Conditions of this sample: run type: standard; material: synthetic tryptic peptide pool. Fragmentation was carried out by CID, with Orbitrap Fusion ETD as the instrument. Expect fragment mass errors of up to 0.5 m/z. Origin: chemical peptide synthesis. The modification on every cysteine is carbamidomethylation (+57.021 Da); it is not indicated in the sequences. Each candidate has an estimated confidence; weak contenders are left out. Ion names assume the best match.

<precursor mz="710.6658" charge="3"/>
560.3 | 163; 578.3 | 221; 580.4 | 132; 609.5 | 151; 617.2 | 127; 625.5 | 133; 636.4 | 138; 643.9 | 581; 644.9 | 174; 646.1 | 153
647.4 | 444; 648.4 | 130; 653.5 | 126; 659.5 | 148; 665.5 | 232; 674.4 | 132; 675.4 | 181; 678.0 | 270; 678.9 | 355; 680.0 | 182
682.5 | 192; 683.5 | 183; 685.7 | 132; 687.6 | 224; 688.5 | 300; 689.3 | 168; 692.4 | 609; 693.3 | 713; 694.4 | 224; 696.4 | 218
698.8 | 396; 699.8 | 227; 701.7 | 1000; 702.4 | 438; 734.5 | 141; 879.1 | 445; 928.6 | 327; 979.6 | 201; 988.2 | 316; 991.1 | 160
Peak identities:
609.5: y(10)++
659.5: b(10)++
678.0: y(11)++
734.5: y(12)++
879.1: y(14)++
928.6: y(15)++
988.2: b(16)++
Rank 1: CNVCELHFKESSELLQH - firm, 98%
Elemental formula: C90H140N26O30S2 | Precursor mass error: +4.0 ppm | Matched intensity: 17% | Measured neutral mass: 2128.976 Da | Specificity: one end was not made by the enzyme | Residues the ladder does not order: C1-N2, C4-E5, F8-E10, S11-Q16